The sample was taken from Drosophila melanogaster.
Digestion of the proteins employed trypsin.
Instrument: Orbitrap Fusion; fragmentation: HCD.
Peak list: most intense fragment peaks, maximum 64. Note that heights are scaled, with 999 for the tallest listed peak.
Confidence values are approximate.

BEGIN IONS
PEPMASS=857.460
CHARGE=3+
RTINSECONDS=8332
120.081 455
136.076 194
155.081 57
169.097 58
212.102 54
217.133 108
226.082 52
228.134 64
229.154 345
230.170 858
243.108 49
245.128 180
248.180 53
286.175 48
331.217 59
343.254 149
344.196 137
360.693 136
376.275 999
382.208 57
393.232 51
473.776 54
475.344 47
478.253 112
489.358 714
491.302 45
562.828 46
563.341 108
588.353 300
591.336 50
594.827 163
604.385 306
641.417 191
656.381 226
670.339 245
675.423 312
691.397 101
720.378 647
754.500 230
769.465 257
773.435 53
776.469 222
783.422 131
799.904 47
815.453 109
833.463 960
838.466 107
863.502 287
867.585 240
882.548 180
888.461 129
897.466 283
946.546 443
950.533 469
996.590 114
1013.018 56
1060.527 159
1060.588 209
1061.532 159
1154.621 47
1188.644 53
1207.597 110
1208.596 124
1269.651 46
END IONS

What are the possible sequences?
[+229.1629]-TM[+15.9949]LELLNQLDGFSSTADIK[+229.1629] - 99%

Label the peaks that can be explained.
376.275,y1
489.358,y2
604.385,y3
675.423,y4
776.469,y5
863.502,y6
950.533,y7
1154.621,y9
1269.651,y10
331.217,b1
478.253,b2
591.336,b3
720.378,b4
833.463,b5
946.546,b6
1060.588,b7
1188.644,b8
656.381,b4-CH4SO
769.465,b5-CH4SO
815.453,b5-H2O
882.548,b6-CH4SO
996.590,b7-CH4SO
563.341,a3
228.134,internal-LN
243.108,internal-NQ
120.081,imm F
230.170,tag ion

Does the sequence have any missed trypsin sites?
No site was missed.

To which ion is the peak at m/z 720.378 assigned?
The peak at m/z 720.378 belongs to b4, i.e. the first 4 residues (TMLE), charge 1+.

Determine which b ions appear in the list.
b1, b2, b3, b4, b5, b6, b7 and b8.

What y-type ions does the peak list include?
y1, y2, y3, y4, y5, y6, y7, y9 and y10.